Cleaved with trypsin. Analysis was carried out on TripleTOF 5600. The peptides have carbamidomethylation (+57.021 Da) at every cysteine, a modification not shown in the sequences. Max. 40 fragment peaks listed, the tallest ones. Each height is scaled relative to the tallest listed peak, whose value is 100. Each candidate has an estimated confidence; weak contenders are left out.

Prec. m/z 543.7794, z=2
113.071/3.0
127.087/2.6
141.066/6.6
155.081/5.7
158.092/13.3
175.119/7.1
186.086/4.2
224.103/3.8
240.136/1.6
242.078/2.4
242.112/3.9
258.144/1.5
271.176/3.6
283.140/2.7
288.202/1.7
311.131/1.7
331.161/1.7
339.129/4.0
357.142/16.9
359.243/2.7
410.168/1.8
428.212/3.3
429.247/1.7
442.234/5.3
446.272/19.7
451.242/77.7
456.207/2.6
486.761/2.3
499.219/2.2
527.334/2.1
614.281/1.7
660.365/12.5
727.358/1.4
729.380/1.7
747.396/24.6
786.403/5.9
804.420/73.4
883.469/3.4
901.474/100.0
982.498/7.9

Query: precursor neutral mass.
From (m/z − 1.00728) × 2 we get 1085.544 Da.

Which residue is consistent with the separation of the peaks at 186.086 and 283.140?
Observed 97.054, residue mass 97.053, matched to proline (P).

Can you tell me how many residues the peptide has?
A total of 11 residues.

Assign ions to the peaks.
127.087,int PG-CO
155.081,int PG
158.092,a(2)
175.119,y(1)
186.086,b(2)
224.103,int PGS-H2O
240.136,int VSA-H2O
242.112,int PGS
258.144,int VSA
271.176,y(2)-NH3
283.140,b(3)
288.202,y(2)
357.142,int PGSD
359.243,y(3)
410.168,b(5)-NH3
429.247,y(4)-NH3
442.234,y(9)-H2O++
446.272,y(4)
451.242,y(9)++
456.207,int PGSDV
486.761,y(10)++
527.334,y(5)-H2O
660.365,y(6)
729.380,y(7)-H2O
747.396,y(7)
786.403,y(8)-H2O
804.420,y(8)
883.469,y(9)-H2O
901.474,y(9)

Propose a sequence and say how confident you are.
NAPGSDVSAIR
Estimated confidence: 0.99
Close rivals: nothing close

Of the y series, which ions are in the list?
y1, y2, y3, y4, y6, y7, y8, y9 and y10.

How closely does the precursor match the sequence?
The expected m/z is 543.7805, making the error -2.1 ppm.

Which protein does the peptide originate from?
Enhancer of mRNA-decapping protein 4 (VCS, Q9LTT8), residues 1320 to 1330; number of other genes with the same peptide: 3.

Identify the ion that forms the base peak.
m/z 901.474 is identified as y(9), representing the last 9 residues (PGSDVSAIR), charge 1+.